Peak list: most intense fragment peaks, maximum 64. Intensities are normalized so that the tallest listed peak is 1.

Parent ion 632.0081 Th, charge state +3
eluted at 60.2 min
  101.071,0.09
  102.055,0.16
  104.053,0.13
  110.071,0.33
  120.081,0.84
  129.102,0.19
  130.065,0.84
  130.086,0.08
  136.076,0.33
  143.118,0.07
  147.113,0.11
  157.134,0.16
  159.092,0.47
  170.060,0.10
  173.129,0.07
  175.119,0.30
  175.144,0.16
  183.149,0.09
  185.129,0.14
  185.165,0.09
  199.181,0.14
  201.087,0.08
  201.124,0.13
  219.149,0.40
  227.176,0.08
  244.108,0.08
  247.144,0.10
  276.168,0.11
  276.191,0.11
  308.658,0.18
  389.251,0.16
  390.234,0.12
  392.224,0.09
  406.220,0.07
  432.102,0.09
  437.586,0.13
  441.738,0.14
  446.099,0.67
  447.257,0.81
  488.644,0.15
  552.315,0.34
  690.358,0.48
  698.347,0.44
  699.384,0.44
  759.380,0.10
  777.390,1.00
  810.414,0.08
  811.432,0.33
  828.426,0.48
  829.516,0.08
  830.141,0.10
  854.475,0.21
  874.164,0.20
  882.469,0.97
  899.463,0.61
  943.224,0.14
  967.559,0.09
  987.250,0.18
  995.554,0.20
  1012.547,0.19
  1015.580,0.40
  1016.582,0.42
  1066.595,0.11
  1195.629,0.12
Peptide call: VTRPEDLALAEFYLTR, probability 99%
Modified residues: none
Backbone bonds with an ion: 11 of 15
Peak identities: imm E at 102.055; imm F at 120.081; imm Y at 136.076; a2 at 173.129; y1 at 175.119; b2 at 201.124; y2 at 276.168; y3 at 389.251; b7^2+ at 406.220; b8^2+ at 441.738; y4 at 552.315; b6 at 698.347; y5 at 699.384; y6-H2O at 810.414; b7 at 811.432; y6 at 828.426; a8 at 854.475; b8 at 882.469; y7 at 899.463; a9 at 967.559; b9 at 995.554; y8 at 1012.547; b10 at 1066.595; b11 at 1195.629

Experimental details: Digest: trypsin. Precursors were fragmented using HCD.